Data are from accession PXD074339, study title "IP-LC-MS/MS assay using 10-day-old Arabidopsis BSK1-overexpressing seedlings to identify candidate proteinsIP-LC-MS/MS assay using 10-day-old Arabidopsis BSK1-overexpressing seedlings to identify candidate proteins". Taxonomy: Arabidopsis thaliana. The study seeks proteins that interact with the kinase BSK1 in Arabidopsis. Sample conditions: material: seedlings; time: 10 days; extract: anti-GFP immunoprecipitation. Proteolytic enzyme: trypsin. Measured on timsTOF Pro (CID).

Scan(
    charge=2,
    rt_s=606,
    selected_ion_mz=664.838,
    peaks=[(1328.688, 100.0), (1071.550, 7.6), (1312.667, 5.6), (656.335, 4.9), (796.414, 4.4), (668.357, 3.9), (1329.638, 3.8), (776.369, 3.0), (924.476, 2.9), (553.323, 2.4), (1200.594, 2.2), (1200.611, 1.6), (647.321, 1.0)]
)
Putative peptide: KEFQQDQHLR
Assignment confidence: almost certain, 99%
Mods: none
Monoisotopic mass: 1327.6633 Da
Matched intensity: 92%
Cleavages seen: 6 of 9
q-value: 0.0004
Taxon: Arabidopsis thaliana
Measured neutral mass: 1327.661 Da
Order not shown by the fragments: Q7-R10
Annotated peaks: y4+ at 553.323, precursor-NH3++ at 656.335, y5+ at 668.357, b6+ at 776.369, y6+ at 796.414, y7+ at 924.476, y8+ at 1071.550, y9+ at 1200.594, precursor+ at 1328.688